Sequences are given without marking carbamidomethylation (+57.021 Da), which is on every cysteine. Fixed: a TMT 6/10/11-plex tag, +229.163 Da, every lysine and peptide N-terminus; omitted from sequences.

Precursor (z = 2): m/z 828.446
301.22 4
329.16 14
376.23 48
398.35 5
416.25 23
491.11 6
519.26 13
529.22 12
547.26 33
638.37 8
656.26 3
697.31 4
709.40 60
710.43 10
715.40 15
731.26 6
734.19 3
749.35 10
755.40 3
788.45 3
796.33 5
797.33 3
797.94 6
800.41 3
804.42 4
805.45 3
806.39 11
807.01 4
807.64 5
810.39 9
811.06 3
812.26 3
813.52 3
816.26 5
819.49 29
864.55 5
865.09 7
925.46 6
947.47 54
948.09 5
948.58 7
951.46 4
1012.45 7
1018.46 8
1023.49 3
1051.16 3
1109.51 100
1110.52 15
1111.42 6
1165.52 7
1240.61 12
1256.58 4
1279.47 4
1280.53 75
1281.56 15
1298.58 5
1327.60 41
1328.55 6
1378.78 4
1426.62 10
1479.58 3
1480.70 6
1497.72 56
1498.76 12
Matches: {"VSMPSTDAFDK": "very strong, 99%"}
Mods: only the fixed ones
Chemical formula: C67[13C]8H120N14[15N]2O23S
Theoretical neutral mass: 1654.8642 Da
Share of listed intensity explained: 72%
Cleavages seen: 9 of 10
From protein: Transketolase 1 (tktA, P27302)
Location: 581-591
Measured neutral mass: 1654.877 Da
Order not fixed by the main ion series: T6-D7
Peak annotations:
301.22 4 a1
329.16 14 b1
376.23 48 y1
398.35 5 b2-H2O
416.25 23 b2
491.11 6 unassigned
519.26 13 a3
529.22 12 b3-H2O
547.26 33 b3
638.37 8 y3
656.26 3 unassigned
697.31 4 unassigned
709.40 60 y4
710.43 10 y4 isotope
715.40 15 unassigned
731.26 6 b5
734.19 3 unassigned
749.35 10 unassigned
755.40 3 unassigned
788.45 3 unassigned
796.33 5 unassigned
797.33 3 unassigned
797.94 6 unassigned
800.41 3 unassigned
804.42 4 a6
805.45 3 unassigned
806.39 11 y5-H2O
807.01 4 unassigned
807.64 5 unassigned
810.39 9 unassigned
811.06 3 unassigned
812.26 3 unassigned
813.52 3 unassigned
816.26 5 unassigned
819.49 29 precursor-H2O^2+
864.55 5 unassigned
865.09 7 unassigned
925.46 6 y6
947.47 54 b7
948.09 5 unassigned
948.58 7 unassigned
951.46 4 unassigned
1012.45 7 y7
1018.46 8 b8
1023.49 3 unassigned
1051.16 3 unassigned
1109.51 100 y8
1110.52 15 y8 isotope
1111.42 6 unassigned
1165.52 7 b9
1240.61 12 y9
1256.58 4 unassigned
1279.47 4 unassigned
1280.53 75 b10
1281.56 15 b10 isotope
1298.58 5 unassigned
1327.60 41 y10
1328.55 6 y10 isotope
1378.78 4 unassigned
1426.62 10 unassigned
1479.58 3 unassigned
1480.70 6 unassigned
1497.72 56 unassigned
1498.76 12 unassigned

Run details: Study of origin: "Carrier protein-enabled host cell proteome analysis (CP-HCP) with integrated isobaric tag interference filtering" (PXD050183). Taxon: Escherichia coli. Recorded for this sample: strain: DH5-alpha; material: cell lysate digest; medium: LB broth. Proteolysis: trypsin. The spectra come from Orbitrap Fusion, and fragmentation was by CID. Low-resolution MS/MS; allow 0.5 m/z on fragment masses.